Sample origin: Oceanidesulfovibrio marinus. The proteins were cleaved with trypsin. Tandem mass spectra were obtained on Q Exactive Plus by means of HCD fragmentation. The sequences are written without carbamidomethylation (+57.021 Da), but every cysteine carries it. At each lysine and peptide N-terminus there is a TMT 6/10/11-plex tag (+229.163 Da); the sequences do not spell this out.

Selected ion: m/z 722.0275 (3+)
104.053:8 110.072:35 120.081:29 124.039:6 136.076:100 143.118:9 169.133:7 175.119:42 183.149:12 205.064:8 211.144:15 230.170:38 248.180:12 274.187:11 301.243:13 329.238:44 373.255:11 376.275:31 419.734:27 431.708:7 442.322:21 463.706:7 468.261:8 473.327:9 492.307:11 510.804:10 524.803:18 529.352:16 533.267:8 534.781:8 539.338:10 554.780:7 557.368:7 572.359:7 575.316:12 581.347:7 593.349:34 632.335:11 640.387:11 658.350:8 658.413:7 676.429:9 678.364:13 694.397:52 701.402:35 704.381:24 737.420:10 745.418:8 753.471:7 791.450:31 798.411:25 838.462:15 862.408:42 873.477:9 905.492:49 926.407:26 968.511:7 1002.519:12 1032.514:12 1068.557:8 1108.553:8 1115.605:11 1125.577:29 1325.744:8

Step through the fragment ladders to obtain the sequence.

The neutral mass is 2163.061 Da for the 3+ precursor at m/z 722.0275.

The y series goes from the C-terminus, and its starting value is water plus a proton (19.018):
y1 175.119: +156.101 = R
y2 274.187: +99.068 = V
y3 373.255: +99.068 = V
y5 575.316: +202.061 = a gap that could be A + M, or D + S
y ion 926.407: +351.091 = a gap (residues unknown)
Step from the final y ion to the whole peptide (MH+): 1237.66 = a gap (residues unknown)

b series, reading in from the N-terminus, initial value a proton (1.007):
b1 329.238: +328.231 = V with the terminal +229.16
b2 442.322: +113.084 = L/I
b3 529.352: +87.030 = S
b4 676.429: +147.077 = F
b5 791.450: +115.021 = D
b6 905.492: +114.042 = N
b7 1068.557: +163.065 = Y
b8 1125.577: +57.020 = G

From b 1125.577, y 926.407 and the neutral mass: 113.09 = L/I

Partial sequence: VLSFDNYGL<gap 351.091><gap 202.061>VVR. I and L are not distinguished.

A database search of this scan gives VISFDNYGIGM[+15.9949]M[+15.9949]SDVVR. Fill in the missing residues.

351.091 Da is GM[+15.9949]M[+15.9949], whose residues add up to 351.092.
202.061 Da is SD, whose residues add up to 202.059.
Peptide mass: 2163.054 Da (calculated).

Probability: 99%
Peak annotations:
175.119,y1
274.187,y2
373.255,y3
575.316,y5
926.407,y8
463.706,y8^2+
329.238,b1
442.322,b2
529.352,b3
676.429,b4
791.450,b5
905.492,b6
1068.557,b7
1125.577,b8
658.350,y6-64
862.408,y8-64
431.708,y8-64^2+
1032.514,y10-64
658.413,b4-18
1108.553,b8-17
301.243,a1
205.064,int(GM[+15.9949])
104.053,Imm-M
120.081,Imm-F
136.076,Imm-Y
230.170,whole tag